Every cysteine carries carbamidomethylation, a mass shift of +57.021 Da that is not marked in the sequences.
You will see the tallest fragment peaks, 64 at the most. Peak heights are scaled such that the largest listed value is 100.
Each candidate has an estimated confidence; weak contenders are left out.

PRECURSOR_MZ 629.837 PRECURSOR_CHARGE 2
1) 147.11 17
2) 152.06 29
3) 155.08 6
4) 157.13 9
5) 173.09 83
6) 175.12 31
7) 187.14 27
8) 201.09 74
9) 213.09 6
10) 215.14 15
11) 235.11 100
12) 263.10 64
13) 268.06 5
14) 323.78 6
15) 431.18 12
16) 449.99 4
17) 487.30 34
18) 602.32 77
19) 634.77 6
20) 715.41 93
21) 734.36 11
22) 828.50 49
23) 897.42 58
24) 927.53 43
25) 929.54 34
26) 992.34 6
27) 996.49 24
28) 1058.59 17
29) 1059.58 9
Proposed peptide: AEETLLDQAIR
ID confidence: 99%
Runners-up: none found
Modifications: none
Elemental formula: C53H91N15O20
Share of listed intensity explained: 58%
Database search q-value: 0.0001
Observed mass: 1257.659 Da
Residues whose order the peaks leave open: A1-E2, Q8-I10
Interpreted peaks: 175.12 is y1, 487.30 is y4, 602.32 is y5, 715.41 is y6, 828.50 is y7, 929.54 is y8, 1058.59 is y9, 201.09 is b2, 431.18 is b4, 173.09 is a2, 187.14 is internal TL-CO, 215.14 is internal TL

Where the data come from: Organism(s): Caenorhabditis elegans. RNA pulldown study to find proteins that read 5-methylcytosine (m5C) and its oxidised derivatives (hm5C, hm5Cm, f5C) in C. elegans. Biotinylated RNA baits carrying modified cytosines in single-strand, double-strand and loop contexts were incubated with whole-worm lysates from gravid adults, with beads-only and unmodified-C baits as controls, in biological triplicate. The sample: material: whole worm lysate, RNA bait pulldown; time: gravid adult; medium: NGM plates with E. coli HB101. The digestion used trypsin. The peptides were measured on Q Exactive. The peak lists were processed by MaxQuant, which moves fragments of known charge to their 1+ m/z.